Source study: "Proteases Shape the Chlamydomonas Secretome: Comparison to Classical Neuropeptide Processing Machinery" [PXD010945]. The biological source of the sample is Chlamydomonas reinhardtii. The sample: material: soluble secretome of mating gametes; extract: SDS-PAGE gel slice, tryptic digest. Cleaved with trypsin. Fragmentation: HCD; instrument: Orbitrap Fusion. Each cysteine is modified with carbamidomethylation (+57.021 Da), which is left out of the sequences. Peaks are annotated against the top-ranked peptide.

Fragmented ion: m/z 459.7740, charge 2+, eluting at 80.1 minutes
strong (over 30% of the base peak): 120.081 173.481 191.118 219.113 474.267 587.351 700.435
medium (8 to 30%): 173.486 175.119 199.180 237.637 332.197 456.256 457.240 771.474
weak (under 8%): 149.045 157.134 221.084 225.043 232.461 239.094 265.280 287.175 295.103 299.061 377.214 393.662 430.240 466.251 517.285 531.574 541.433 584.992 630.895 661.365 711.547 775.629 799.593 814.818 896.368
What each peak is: [(474.27, "y4"), (219.11, "b2"), (700.44, "y6"), (191.12, "a2"), (120.08, "imm(F)"), (587.35, "y5"), (332.20, "b3"), (771.47, "y7"), (237.64, "y4(2+)"), (175.12, "y1"), (457.24, "y4-NH3"), (456.26, "y4-H2O"), (377.21, "y3")]
Leading candidate: FALLPTTR
Confidence: 0.99
Modifications: none
Calculated mass: 917.5335 Da
Explained intensity: 70%
Bonds covered: 6 of 7
Protein match: PsbP C-terminal domain-containing protein (CHLRE_07g328200v5, A8IHH9)
Protein positions: 284-291
Taxon: Chlamydomonas reinhardtii
Observed mass: 917.533 Da